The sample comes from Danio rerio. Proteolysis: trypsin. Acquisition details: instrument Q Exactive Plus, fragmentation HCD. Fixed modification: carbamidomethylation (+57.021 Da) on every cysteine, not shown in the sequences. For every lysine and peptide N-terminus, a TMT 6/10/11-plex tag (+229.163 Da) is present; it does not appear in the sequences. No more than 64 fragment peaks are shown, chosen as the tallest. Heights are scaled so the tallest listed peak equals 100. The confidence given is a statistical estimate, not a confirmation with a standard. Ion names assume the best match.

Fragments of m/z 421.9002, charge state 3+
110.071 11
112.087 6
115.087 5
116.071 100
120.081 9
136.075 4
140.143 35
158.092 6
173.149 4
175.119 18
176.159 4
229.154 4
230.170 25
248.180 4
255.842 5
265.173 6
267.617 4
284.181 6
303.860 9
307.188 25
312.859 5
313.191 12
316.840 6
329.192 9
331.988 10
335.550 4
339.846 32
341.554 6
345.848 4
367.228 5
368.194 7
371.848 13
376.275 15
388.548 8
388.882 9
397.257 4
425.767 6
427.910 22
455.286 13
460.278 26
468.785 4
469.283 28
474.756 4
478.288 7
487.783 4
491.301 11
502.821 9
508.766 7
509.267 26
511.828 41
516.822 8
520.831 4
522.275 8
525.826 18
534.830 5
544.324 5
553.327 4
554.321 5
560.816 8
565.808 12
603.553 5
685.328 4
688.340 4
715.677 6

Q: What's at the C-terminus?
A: It is proline (P).

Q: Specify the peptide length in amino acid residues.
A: Residues: 7.

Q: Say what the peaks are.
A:
116.071	y1+
229.154	y2+
367.228	b1+
267.617	b2++
474.756	b4++
397.257	b3-H3PO4++
425.767	b4-H3PO4++
469.283	b5-H3PO4++
509.267	b5-H2O++
525.826	b6-H3PO4++
565.808	b6-H2O++
110.071	H immonium
230.170	whole tag

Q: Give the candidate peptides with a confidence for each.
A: HS[Phospho]KGSLP, very strong, 99%

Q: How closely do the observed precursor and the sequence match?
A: Theoretical m/z 421.9003; mass error -0.2 ppm.

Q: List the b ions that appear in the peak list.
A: b1, b2 and b4.

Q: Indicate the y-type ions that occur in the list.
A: y1 and y2.

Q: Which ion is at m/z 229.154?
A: The ion observed at m/z 229.154 is y2+. It represents the last 2 residues (LP), charge 1+.